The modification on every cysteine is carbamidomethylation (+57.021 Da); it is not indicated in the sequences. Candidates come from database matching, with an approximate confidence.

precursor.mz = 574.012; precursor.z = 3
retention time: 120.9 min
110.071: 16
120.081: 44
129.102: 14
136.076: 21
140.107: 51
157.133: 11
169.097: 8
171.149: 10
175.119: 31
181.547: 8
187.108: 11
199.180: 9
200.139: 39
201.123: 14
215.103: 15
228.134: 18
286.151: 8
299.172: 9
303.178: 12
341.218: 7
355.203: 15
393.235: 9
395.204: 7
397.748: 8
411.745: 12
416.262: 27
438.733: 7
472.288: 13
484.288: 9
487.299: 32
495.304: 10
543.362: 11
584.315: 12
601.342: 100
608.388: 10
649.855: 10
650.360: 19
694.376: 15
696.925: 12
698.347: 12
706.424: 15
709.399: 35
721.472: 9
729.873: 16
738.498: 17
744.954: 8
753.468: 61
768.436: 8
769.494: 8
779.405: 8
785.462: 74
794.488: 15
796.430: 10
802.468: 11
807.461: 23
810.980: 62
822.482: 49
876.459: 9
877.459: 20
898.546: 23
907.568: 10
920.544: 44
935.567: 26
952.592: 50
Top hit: VDIRPQLLK(prop)NALQR
Confidence: 90%
Mods: propionylation on K9; Elemental formula: C76H134N24O21; Calculated monoisotopic mass: 1719.0155 Da; Share of listed intensity explained: 53%; Bond coverage: 12 of 13; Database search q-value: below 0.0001
Fragment ions: 175.119 y1 | 303.178 y2 | 416.262 y3 | 487.299 y4 | 601.342 y5 | 785.462 y6 | 393.235 y6++ | 898.546 y7 | 696.925 y11++ | 753.468 y12++ | 810.980 y13++ | 215.103 b2 | 484.288 b4 | 709.399 b6 | 355.203 b6++ | 822.482 b7 | 411.745 b7++ | 935.567 b8 | 286.151 y2-NH3 | 584.315 y5-NH3 | 768.436 y6-NH3 | 744.954 y12-NH3++ | 802.468 y13-NH3++ | 187.108 a2 | 794.488 a7 | 907.568 a8 | 299.172 int(K(prop)N) | 495.304 int(IRPQ)

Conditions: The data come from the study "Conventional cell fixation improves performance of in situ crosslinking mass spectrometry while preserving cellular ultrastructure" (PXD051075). The study covers Escherichia coli and Homo sapiens. Conditions of this sample: strain: A549; material: cells; treatment: 4% formaldehyde fixation; dose: 1 mM labeling reagent; time: 30 min labeling; medium: Ham's F-12K with 10% FBS. The peptides come from proteins digested with trypsin. The instrument in this experiment was Orbitrap Eclipse; ions were fragmented by HCD.